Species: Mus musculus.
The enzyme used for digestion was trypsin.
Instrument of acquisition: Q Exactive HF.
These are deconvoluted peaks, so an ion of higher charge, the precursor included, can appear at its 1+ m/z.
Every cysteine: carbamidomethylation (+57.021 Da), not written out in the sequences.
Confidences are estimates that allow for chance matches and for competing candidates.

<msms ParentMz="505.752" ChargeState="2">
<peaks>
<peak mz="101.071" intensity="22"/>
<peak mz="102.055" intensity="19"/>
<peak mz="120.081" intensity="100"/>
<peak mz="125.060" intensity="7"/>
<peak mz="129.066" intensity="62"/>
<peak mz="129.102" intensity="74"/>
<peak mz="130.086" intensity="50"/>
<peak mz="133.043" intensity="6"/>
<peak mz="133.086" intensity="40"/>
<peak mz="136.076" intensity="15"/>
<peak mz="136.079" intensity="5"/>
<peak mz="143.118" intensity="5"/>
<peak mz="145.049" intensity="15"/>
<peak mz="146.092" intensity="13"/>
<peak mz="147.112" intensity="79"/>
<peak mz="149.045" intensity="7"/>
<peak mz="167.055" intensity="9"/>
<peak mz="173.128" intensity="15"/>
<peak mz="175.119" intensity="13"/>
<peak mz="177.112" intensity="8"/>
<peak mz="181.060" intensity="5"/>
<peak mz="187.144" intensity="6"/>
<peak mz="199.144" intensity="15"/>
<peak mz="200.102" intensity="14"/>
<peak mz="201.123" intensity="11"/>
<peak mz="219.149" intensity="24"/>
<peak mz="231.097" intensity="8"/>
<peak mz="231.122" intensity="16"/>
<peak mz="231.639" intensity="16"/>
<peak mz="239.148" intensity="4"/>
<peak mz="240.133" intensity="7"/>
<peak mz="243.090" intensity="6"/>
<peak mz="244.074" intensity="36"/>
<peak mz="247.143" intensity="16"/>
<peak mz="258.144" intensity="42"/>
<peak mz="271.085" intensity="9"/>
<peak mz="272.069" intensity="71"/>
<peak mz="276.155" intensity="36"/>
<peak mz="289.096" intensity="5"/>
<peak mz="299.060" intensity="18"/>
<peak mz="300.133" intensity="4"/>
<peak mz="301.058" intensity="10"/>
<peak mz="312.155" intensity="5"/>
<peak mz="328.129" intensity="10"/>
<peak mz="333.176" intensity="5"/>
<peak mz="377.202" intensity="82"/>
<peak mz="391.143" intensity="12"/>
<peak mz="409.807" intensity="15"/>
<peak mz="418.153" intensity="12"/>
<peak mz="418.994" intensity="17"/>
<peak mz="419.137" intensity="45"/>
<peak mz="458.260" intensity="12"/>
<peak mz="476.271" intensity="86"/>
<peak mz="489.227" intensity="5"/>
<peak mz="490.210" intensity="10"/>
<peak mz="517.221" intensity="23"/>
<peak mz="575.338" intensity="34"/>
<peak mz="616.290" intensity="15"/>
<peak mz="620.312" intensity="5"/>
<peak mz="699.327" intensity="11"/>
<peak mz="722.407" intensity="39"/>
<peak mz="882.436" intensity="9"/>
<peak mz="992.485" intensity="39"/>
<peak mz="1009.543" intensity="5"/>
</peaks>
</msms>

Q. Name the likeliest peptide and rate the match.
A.
* QCFVVTEK - 0.99

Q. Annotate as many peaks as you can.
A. 120.081 is imm F, 476.271 is y4, 377.202 is y3, 147.112 is y1, 129.102 is y1-H2O, 272.069 is b2-NH3, 130.086 is y1-NH3, 419.137 is b3-NH3, 258.144 is y2-H2O, 722.407 is y6, 276.155 is y2, 575.338 is y5, 219.149 is int FV-CO, 517.221 is b4-H2O, 101.071 is a1, 102.055 is imm E, 247.143 is int FV, 173.128 is int VT-CO, 616.290 is b5-H2O, 199.144 is int VV, 418.153 is b3-H2O, 458.260 is y4-H2O, 201.123 is int VT, 882.436 is y7, 271.085 is b2-H2O, 231.097 is int TE, 133.043 is imm C(cam), 289.096 is b2

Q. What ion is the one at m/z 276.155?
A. The peak at m/z 276.155 is the ion y2, which here means the last 2 residues (EK), charge 1+.

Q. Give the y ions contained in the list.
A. y1, y2, y3, y4, y5, y6 and y7.

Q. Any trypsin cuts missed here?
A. Zero.

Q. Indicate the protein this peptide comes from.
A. RNA-binding protein 28 (Rbm28, Q8CGC6), residues 32 to 39.